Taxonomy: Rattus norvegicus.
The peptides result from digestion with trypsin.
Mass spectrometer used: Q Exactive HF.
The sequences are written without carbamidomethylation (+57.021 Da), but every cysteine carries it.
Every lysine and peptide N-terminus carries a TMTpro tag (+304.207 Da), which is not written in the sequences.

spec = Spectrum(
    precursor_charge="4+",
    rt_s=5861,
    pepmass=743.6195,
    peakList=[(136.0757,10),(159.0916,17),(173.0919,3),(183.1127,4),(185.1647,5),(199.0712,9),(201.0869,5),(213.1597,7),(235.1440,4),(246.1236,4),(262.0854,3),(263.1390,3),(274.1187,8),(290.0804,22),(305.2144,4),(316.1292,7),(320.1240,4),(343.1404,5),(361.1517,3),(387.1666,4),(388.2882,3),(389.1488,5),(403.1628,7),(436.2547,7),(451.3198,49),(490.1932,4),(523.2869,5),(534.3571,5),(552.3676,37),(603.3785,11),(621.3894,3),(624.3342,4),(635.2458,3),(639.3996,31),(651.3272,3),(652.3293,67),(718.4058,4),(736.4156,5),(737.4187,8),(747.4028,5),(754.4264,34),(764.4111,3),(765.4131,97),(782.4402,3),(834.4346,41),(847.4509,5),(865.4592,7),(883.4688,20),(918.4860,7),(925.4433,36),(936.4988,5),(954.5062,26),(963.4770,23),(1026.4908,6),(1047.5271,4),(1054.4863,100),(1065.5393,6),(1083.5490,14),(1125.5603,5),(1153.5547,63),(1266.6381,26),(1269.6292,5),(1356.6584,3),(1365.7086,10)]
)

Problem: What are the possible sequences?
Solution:
1) MSEICEVLVYSSWEAEDSTK [secure, 99%]

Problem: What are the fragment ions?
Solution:
451.3198 y1
552.3676 y2
639.3996 y3
754.4264 y4
883.4688 y5
954.5062 y6
1083.5490 y7
1269.6292 y8
1356.6584 y9
436.2547 b1
523.2869 b2
652.3293 b3
765.4131 b4
925.4433 b5
1054.4863 b6
1153.5547 b7
1266.6381 b8
1365.7086 b9
534.3571 y2-H2O
621.3894 y3-H2O
736.4156 y4-H2O
865.4592 y5-H2O
936.4988 y6-H2O
1065.5393 y7-H2O
747.4028 b4-H2O
624.3342 a3
737.4187 a4
1026.4908 a6
1125.5603 a7
173.0919 int EA-CO
185.1647 int VL-CO
201.0869 int EA
213.1597 int VL
235.1440 int VY-CO
246.1236 int SW-CO
262.0854 int CE-CO
263.1390 int VY
274.1187 int SW
290.0804 int CE
316.1292 int WE
343.1404 int SSW-H2O
361.1517 int SSW
387.1666 int WEA
389.1488 int CEV
403.1628 int EIC
490.1932 int SEIC
136.0757 immonium Y
159.0916 immonium W
305.2144 cleaved tag

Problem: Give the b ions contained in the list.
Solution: b1, b2, b3, b4, b5, b6, b7, b8 and b9.